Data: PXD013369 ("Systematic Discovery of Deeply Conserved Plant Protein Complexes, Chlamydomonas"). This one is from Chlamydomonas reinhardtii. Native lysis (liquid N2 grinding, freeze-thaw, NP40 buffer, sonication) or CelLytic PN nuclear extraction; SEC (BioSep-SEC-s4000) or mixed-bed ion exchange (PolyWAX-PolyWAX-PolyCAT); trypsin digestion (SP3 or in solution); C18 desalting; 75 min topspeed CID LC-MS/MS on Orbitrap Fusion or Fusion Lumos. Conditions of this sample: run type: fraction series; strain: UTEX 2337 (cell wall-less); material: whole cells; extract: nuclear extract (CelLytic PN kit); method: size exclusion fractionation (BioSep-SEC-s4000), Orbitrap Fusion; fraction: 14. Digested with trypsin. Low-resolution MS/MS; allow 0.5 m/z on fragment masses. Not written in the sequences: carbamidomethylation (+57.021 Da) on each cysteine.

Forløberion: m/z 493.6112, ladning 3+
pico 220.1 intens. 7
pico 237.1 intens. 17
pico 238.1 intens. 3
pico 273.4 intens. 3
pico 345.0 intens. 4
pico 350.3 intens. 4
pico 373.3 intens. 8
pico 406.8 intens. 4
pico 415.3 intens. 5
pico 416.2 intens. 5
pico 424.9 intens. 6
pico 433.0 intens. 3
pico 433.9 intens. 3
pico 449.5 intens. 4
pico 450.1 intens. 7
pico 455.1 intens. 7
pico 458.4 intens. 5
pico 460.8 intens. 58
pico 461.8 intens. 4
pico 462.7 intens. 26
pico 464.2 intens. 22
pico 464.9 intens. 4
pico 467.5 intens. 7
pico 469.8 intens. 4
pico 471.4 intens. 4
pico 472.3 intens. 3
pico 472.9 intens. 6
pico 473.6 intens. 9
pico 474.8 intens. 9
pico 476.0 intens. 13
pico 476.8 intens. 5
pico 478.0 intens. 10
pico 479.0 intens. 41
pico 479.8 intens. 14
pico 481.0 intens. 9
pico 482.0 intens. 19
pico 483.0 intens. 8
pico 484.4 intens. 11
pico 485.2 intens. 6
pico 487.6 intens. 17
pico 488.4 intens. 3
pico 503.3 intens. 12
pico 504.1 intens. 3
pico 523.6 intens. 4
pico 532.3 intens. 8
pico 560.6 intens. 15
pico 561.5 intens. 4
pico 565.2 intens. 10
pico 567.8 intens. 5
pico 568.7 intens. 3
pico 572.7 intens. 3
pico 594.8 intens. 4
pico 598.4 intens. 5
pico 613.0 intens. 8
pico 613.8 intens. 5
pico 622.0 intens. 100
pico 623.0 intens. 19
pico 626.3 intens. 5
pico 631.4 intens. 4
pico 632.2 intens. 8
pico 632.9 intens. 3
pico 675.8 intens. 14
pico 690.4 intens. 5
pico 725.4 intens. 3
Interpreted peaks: b2 at 237.1 | b3 at 350.3 | y13+++ at 460.8 | y10++ at 487.6 | y5 at 503.3 | y5 iso1 at 504.1 | y11++ at 565.2 | y12++ at 622.0 | y6 at 631.4
Peptide: VHLRPSSAQSAAVR - 0.99
Modifications: none | Chemical formula: C62H107N23O19 | Bonds covered: 6 of 13 | From protein: Uncharacterized protein (CHLRE_09g387912v5, A0A2K3DDV8) | Position in protein: 803-816 | Taxon: Chlamydomonas reinhardtii | Measured neutral mass: 1477.812 Da